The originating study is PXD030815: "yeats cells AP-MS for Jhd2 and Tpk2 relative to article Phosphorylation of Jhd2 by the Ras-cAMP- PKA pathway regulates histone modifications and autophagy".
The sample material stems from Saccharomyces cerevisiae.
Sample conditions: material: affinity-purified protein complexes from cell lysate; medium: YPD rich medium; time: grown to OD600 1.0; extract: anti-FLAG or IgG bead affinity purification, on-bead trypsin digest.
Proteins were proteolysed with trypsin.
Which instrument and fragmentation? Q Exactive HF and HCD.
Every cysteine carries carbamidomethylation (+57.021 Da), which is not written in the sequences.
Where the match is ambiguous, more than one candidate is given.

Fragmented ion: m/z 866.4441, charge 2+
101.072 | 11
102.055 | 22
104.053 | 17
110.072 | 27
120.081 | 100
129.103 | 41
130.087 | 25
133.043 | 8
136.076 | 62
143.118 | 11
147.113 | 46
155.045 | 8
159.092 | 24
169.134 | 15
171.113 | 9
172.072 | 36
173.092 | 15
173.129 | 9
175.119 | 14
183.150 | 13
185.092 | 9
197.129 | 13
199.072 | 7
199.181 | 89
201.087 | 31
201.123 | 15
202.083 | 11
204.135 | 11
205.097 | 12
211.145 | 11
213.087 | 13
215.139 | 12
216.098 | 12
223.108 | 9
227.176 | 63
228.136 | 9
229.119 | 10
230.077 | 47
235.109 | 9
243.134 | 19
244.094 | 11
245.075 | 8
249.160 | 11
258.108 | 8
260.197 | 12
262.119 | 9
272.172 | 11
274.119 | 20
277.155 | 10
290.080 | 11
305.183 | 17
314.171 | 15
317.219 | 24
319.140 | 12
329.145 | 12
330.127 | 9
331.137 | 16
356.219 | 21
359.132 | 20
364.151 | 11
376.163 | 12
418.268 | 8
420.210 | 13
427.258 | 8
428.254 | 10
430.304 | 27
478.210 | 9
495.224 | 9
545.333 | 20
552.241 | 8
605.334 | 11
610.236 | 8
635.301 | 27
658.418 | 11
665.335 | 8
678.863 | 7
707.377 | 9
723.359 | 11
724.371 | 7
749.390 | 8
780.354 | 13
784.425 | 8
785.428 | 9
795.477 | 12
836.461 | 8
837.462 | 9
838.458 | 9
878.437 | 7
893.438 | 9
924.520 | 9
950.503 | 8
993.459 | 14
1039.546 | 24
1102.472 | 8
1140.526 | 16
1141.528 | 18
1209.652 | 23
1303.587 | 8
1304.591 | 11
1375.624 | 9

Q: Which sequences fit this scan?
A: GNFGFGIDEHIDLGIK
Match confidence: 90%

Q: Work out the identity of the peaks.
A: 147.113 y1 +K, 260.197 y2 +I, 317.219 y3 +G, 430.304 y4 +L, 545.333 y5 +D, 658.418 y6 +I, 795.477 y7 +H, 924.520 y8 +E, 1039.546 y9 +D, 1209.652 y11 +GI, 605.334 y11^2+, 678.863 y12^2+ +F, 707.377 y13^2+ +G, 172.072 b2 +GN, 319.140 b3 +F, 376.163 b4 +G, 129.103 y1-18, 130.087 y1-17, 155.045 b2-17, 359.132 b4-17, 262.119 internal-GFG, 495.224 internal-IDEH, 102.055 E immonium, 110.072 H immonium, 120.081 F immonium

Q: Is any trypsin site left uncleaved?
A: Missed sites: 0.